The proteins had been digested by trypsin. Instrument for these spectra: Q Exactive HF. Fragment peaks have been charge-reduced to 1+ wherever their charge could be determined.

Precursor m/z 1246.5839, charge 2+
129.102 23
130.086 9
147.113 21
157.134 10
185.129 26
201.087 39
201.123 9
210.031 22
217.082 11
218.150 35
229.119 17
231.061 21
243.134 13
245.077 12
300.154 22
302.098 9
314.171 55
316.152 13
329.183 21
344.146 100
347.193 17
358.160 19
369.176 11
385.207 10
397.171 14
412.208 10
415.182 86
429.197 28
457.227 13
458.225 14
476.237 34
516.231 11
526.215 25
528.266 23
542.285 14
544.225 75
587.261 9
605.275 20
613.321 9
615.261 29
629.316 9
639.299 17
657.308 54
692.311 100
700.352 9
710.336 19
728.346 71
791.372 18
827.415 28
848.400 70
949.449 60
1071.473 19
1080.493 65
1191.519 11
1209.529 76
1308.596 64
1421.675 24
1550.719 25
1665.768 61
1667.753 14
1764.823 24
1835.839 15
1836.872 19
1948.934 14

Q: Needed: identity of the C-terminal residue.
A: Lysine, i.e. K.

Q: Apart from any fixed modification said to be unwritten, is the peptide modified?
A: No, nothing to report.

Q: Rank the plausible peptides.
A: DDLAELAVDELVEMTGVSEEEAK (high)

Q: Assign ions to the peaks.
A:
| m/z | ion |
|---|---|
| 129.102 | y1-H2O |
| 130.086 | y1-NH3 |
| 147.113 | y1 |
| 157.134 | internal-LA-CO |
| 185.129 | internal-LA |
| 201.087 | internal-AE |
| 201.123 | y2-NH3 |
| 217.082 | internal-SE |
| 218.150 | y2 |
| 229.119 | internal-DL |
| 231.061 | b2 |
| 243.134 | internal-EL |
| 245.077 | internal-DE |
| 300.154 | internal-DLA |
| 314.171 | internal-LAE |
| 316.152 | a3 |
| 329.183 | y3-H2O |
| 344.146 | b3 |
| 347.193 | y3 |
| 358.160 | internal-DEL |
| 385.207 | internal-AELA |
| 397.171 | b4-H2O |
| 415.182 | b4 |
| 429.197 | internal-DLAE |
| 457.227 | internal-VDEL |
| 458.225 | y4-H2O |
| 476.237 | y4 |
| 516.231 | a5 |
| 526.215 | b5-H2O |
| 544.225 | b5 |
| 587.261 | y5-H2O |
| 605.275 | y5 |
| 629.316 | a6 |
| 639.299 | b6-H2O |
| 657.308 | b6 |
| 692.311 | y6 |
| 700.352 | a7 |
| 710.336 | b7-H2O |
| 728.346 | b7 |
| 791.372 | y7 |
| 827.415 | b8 |
| 848.400 | y8 |
| 949.449 | y9 |
| 1071.473 | b10 |
| 1080.493 | y10 |
| 1191.519 | y11-H2O |
| 1209.529 | y11 |
| 1308.596 | y12 |
| 1421.675 | y13 |
| 1550.719 | y14 |
| 1665.768 | y15 |
| 1764.823 | y16 |
| 1835.839 | y17 |
| 1948.934 | y18 |

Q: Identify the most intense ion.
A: mz=692.311; ion=y6; description=the last 6 residues (SEEEAK), charge 1+

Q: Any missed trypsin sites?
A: No, none.

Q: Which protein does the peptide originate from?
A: Transcription termination/antitermination protein NusA (nusA, Q0K9B8), residues 457 to 479.

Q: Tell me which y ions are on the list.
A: y1, y2, y3, y4, y5, y6, y7, y8, y9, y10, y11, y12, y13, y14, y15, y16, y17 and y18.